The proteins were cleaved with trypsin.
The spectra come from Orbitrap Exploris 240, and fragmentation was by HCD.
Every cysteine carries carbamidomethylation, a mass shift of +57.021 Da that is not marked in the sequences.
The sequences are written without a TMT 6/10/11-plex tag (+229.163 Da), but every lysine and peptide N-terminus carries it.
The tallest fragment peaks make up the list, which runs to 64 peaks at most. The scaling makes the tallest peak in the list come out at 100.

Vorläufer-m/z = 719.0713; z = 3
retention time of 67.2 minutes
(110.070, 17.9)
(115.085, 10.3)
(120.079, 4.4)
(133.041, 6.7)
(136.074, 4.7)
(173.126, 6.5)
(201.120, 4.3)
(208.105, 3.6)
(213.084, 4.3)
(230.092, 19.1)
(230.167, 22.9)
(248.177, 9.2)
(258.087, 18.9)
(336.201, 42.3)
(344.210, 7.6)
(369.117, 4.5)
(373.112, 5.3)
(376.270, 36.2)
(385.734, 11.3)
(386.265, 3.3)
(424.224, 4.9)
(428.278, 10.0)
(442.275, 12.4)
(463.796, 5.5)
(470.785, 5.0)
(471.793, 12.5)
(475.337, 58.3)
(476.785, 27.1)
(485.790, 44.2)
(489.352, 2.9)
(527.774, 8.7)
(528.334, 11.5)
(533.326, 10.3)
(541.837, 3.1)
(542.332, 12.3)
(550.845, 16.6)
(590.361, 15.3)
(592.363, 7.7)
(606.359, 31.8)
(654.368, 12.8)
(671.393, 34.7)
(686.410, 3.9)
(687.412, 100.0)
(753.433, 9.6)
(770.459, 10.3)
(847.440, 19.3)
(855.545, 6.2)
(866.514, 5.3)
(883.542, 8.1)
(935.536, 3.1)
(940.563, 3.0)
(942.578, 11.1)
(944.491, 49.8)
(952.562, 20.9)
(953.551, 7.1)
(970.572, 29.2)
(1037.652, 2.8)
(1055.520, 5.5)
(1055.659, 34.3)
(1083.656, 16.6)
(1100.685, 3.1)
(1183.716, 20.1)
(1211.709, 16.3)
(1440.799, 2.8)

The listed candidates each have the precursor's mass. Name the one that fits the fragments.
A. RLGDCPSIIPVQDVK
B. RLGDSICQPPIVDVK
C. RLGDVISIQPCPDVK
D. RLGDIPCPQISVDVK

C = RLGDVISIQPCPDVK.

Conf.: secure
Assigned peaks: 133.041 = imm(C(cam)); 173.126 = internal IS-CO; 201.120 = internal IS; 213.084 = internal PD; 230.092 = internal PC-CO; 230.167 = intact tag; 258.087 = internal PC; 336.201 = b4^2; 344.210 = y4^2; 373.112 = internal CPD; 376.270 = y1; 385.734 = b5^2; 386.265 = b1; 424.224 = y5^2; 442.275 = b6^2; 475.337 = y2; 476.785 = b7-H2O^2; 485.790 = b7^2; 527.774 = y7-H2O^2; 533.326 = b8-H2O^2; 542.332 = b8^2; 590.361 = y3; 606.359 = b9^2; 654.368 = b4-NH3; 671.393 = b4; 687.412 = y4; 753.433 = b5-NH3; 770.459 = b5; 847.440 = y5; 855.545 = a6; 866.514 = b6-NH3; 883.542 = b6; 942.578 = a7; 944.491 = y6; 952.562 = b7-H2O; 953.551 = b7-NH3; 970.572 = b7; 1055.520 = y7-NH3; 1055.659 = a8; 1083.656 = b8; 1183.716 = a9; 1211.709 = b9